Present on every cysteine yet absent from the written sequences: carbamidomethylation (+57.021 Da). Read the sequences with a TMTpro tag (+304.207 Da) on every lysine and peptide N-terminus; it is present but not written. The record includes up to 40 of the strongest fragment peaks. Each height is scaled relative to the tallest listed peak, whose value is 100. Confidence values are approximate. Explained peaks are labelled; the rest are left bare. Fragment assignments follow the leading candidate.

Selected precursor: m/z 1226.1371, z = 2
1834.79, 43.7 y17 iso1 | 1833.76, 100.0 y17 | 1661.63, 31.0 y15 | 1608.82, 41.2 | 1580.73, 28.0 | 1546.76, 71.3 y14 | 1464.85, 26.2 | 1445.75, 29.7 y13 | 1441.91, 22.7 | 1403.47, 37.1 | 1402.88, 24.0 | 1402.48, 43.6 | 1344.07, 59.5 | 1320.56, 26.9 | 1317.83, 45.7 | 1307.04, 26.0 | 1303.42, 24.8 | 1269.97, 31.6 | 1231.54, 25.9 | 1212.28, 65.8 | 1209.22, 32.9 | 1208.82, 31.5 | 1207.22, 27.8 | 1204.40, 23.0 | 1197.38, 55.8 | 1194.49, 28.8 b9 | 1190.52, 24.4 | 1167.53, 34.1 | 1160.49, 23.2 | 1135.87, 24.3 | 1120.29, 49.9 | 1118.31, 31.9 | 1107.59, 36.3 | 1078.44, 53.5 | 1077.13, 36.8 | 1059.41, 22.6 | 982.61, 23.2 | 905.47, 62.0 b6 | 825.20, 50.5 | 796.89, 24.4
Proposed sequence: VTITADTSTSTAYMELSSLR (confidence 0.90)
Chemical formula: C98[13C]7H176N24[15N]2O38S | Monoisotopic mass: 2450.2535 Da | Precursor error: +2.5 ppm | Matched intensity: 24% | Cleavages seen: 5 of 19 | Observed mass: 2450.260 Da | Residues the ladder does not order: V1-I3, T4-A5, S8-T9, S10-R20

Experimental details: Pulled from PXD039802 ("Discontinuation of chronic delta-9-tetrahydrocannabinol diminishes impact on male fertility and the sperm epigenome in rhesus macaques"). The sample was sourced from Macaca mulatta. Sample details: run type: fraction series; material: seminal fluid; mixed conditions: pre-THC, moderate THC, heavy THC and post-discontinuation samples plus pooled reference. For digestion, trypsin was used. Which instrument? Orbitrap Fusion. Low-resolution MS/MS; allow 0.5 m/z on fragment masses.